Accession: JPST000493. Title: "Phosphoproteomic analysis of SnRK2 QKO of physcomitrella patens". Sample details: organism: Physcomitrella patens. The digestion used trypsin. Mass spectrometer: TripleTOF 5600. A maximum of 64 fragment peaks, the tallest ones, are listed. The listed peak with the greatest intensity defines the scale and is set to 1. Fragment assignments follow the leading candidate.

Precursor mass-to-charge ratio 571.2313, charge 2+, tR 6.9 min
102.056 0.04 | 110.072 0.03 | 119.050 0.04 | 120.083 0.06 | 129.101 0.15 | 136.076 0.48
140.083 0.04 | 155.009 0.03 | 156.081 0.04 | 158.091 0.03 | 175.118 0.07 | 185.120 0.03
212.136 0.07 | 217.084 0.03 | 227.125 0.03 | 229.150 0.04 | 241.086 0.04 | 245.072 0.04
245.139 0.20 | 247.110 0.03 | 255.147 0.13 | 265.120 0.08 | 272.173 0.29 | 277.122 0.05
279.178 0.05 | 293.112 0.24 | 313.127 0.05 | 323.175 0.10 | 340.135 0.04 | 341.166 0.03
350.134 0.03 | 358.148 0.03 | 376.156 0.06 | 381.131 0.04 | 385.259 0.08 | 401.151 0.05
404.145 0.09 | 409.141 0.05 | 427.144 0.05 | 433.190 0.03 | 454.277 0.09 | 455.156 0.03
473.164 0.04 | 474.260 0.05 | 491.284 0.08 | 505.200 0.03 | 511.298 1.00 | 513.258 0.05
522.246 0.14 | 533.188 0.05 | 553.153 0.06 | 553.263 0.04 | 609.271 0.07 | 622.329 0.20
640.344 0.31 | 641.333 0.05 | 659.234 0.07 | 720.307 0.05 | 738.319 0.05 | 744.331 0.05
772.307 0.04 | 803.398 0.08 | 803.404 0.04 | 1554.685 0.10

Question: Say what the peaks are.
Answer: 102.056 = imm. E | 136.076 = imm. Y | 158.091 = y1-17 | 175.118 = y1 | 241.086 = b2 | 255.147 = y2-17 | 265.120 = int(EY-28) | 272.173 = y2 | 293.112 = int(EY) | 350.134 = int(YEG) | 376.156 = a3 | 385.259 = y3 | 404.145 = b3 | 454.277 = y4-98 | 511.298 = y5-98 | 522.246 = precursor-98^2+ | 533.188 = b4 | 609.271 = y5 | 640.344 = y6-98 | 659.234 = b6-98 | 720.307 = y6-18 | 738.319 = y6 | 772.307 = b7-98 | 803.404 = y7-98

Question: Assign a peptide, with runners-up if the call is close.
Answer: (-17.03)-QEYEGS(+79.97)LPR (confidence 99%)

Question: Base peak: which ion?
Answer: What appears at m/z 511.298 is y5-98, namely the last 5 residues (GSLPR), charge 1+ after loss of phosphoric acid.

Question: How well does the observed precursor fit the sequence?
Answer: We calculate m/z 571.2317, so the error is -0.7 ppm.

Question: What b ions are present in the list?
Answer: b2, b3 and b4.

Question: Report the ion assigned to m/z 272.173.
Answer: That peak, m/z 272.173, is y2: the last 2 residues (PR), charge 1+.